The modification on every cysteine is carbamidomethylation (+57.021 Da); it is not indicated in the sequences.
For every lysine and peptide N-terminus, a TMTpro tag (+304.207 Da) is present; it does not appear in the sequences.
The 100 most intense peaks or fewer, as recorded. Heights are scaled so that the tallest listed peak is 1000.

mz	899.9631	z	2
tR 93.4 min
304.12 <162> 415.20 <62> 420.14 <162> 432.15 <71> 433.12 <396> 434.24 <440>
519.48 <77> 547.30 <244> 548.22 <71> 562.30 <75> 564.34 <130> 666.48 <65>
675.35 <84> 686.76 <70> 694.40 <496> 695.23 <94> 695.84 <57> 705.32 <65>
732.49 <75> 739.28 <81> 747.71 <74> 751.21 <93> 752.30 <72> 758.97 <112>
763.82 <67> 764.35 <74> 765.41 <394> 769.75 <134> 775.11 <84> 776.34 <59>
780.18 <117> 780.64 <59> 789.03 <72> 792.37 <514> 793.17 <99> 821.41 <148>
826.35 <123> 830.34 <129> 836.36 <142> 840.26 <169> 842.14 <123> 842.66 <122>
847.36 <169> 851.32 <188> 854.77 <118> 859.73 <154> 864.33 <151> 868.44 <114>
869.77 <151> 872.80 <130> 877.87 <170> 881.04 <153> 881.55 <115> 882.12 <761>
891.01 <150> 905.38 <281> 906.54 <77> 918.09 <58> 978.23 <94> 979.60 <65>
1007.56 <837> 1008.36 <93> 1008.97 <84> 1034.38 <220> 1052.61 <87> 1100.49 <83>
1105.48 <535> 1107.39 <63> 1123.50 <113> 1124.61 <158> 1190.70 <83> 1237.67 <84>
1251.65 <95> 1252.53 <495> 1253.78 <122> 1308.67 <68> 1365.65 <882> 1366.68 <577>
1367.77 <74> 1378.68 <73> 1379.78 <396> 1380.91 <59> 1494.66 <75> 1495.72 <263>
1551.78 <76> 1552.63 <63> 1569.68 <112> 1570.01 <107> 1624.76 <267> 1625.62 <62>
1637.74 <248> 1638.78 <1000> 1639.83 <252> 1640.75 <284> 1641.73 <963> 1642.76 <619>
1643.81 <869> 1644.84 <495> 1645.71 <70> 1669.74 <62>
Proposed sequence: ELFAELPFDEER
Assignment confidence: 99%
Runners-up: none found
Molecular formula: C76[13C]7H124N16[15N]2O26
Theoretical neutral mass: 1797.9110 Da
Backbone bonds with an ion: 11 of 11
Taxon: Streptomyces formicae
Precursor neutral mass: 1797.912 Da
Ion assignments: 304.12 -> y2 | 415.20 -> y3-18 | 433.12 -> y3 | 434.24 -> b1 | 547.30 -> b2 | 548.22 -> y4 | 666.48 -> a3 | 694.40 -> b3 | 695.23 -> y5 | 765.41 -> b4 | 792.37 -> y6 | 793.17 -> y6+i | 891.01 -> p-18(2+) | 905.38 -> y7 | 906.54 -> y7+i | 979.60 -> a6 | 1007.56 -> b6 | 1034.38 -> y8 | 1105.48 -> y9 | 1251.65 -> b8 | 1252.53 -> y10 | 1365.65 -> y11 | 1495.72 -> b10 | 1624.76 -> b11 | 1625.62 -> b11+i

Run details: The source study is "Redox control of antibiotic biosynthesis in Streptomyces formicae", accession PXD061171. The origin of the sample is Streptomyces formicae. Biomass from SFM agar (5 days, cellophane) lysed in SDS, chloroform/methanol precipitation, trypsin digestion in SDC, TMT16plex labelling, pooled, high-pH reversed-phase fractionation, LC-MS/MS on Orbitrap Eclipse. Conditions of this sample: material: whole-cell biomass; medium: SFM agar; time: 5 days growth. For digestion, trypsin was used. Spectra from Orbitrap Eclipse, fragmentation method CID. Fragment tolerance: 0.5 m/z.